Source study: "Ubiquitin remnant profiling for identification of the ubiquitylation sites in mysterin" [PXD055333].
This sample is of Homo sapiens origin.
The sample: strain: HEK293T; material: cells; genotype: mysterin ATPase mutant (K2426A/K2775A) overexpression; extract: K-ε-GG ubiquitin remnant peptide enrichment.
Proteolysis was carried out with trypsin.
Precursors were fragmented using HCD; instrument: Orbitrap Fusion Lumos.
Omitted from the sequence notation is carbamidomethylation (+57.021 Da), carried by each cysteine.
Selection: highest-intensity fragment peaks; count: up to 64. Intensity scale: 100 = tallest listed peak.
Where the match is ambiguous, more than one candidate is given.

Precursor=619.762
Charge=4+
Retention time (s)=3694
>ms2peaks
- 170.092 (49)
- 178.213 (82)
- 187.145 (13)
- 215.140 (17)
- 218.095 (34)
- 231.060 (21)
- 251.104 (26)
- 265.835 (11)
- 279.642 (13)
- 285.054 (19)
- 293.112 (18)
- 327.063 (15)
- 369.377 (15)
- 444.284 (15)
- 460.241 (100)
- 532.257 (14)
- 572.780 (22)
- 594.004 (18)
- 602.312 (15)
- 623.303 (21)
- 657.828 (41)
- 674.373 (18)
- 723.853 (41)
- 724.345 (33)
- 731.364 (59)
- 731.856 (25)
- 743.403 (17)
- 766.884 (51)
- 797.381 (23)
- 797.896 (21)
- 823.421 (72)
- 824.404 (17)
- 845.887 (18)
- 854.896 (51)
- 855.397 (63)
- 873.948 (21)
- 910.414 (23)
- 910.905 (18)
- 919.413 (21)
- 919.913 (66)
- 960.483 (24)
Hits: {"NMDDYEDFDEK[GG]HSIYPSEK": 0.90}
PTMs: a diglycine remnant of ubiquitin on K11 | Chemical formula: C106H150N26O41S | Calculated mass: 2475.0172 Da | Matched intensity: 44% | Protein's organism: Homo sapiens | Order not shown by the fragments: N1-Y5, D9-K11, S13-I14, P16-K19
Annotation: a2+ (218.10), y4+ (460.24), y5+ (623.30), y10-NH3++ (657.83), y11++ (723.85), y12++ (797.38), y7+ (823.42), y13-H2O++ (845.89), y13++ (854.90), y13++ M+1 (855.40), y14-H2O++ (910.41), y14-NH3++ (910.91), y14++ (919.41), y8+ (960.48)